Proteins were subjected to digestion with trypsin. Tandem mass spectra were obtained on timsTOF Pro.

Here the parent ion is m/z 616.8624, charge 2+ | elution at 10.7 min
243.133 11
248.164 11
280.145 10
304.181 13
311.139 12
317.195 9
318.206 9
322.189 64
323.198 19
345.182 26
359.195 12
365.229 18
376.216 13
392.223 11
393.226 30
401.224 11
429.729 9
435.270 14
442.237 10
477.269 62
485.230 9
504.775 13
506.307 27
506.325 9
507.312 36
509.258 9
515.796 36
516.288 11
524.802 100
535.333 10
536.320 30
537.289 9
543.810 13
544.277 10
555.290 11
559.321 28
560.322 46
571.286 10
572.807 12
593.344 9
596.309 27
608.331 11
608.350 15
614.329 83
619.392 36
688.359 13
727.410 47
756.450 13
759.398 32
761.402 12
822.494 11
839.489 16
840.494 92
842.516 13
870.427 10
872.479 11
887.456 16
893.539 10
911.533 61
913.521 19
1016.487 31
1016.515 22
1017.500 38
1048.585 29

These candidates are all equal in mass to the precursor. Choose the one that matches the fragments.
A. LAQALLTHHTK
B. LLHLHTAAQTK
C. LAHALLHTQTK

Choice C (LAHALLHTQTK).

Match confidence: 0.99
Peaks accounted for: 524.802 y9++; 840.494 y7; 614.329 y5; 322.189 b3; 477.269 y4; 911.533 y8; 727.410 y6; 560.322 y10++; 619.392 b6; 515.796 y9-H2O++; 393.226 b4; 1048.585 y9; 596.309 y5-H2O; 506.307 b5; 365.229 a4; 839.489 b8-H2O; 608.350 prec-NH3++; 435.270 internal HALL; 304.181 b3-H2O; 756.450 b7; 376.216 y3; 543.810 b10++; 359.195 y3-NH3; 516.288 y9-NH3++; 822.494 y7-H2O; 248.164 y2
Probably co-isolated: SKEQAELEAAR (2+), giving 317.195 y3; 544.277 b5; 559.321 y5; 759.398 y7; 887.456 y8